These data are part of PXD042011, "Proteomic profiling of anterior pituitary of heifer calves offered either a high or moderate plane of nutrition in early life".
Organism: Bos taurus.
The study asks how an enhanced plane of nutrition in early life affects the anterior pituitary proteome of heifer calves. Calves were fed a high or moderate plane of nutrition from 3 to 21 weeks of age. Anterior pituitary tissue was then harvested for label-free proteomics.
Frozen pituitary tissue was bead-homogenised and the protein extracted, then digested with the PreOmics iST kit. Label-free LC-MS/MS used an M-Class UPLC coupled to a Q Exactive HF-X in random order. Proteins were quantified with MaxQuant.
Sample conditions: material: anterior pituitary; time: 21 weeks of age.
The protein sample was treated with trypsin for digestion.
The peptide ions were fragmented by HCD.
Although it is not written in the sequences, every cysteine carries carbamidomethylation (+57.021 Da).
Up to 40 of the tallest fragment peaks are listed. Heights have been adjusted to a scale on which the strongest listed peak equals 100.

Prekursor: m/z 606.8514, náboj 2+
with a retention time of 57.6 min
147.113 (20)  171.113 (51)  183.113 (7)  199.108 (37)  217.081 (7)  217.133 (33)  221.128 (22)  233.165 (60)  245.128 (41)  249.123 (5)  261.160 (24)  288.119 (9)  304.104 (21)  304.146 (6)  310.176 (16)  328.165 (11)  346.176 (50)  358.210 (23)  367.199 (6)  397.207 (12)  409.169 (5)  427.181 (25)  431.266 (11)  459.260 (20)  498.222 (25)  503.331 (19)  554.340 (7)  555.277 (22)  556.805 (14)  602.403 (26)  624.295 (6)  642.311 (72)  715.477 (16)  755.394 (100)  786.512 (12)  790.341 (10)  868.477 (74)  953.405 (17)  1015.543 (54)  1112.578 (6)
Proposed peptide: (-17.03)-QVTDALVSLRK
Reliability: 0.99
Elemental formula: C53H93N15O17
Monoisotopic mass: 1211.6874 Da
Precursor mass error: +0.7 ppm
Matched intensity: 15%
Backbone bonds with an ion: 5 of 10
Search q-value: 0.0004
From protein: Lambda-crystallin homolog (CRYL1, Q8SPX7)
Residues: 44-54
Precursor neutral mass: 1211.688 Da
Residues whose order the peaks leave open: Q1-D4, S8-R10
Identified fragments: 147.113 = y1, 503.331 = y4, 602.403 = y5, 715.477 = y6, 786.512 = y7, 427.181 = b4, 498.222 = b5, 409.169 = b4-H2O, 183.113 = a2
Likely co-fragmented peptide: TPFLLSGTSYK, charge 2, m/z 607.33; its peaks: 199.108 = b2, 310.176 = y2, 346.176 = b3, 397.207 = y3, 459.260 = b4, 555.277 = y5, 642.311 = y6, 755.394 = y7, 868.477 = y8, 1015.543 = y9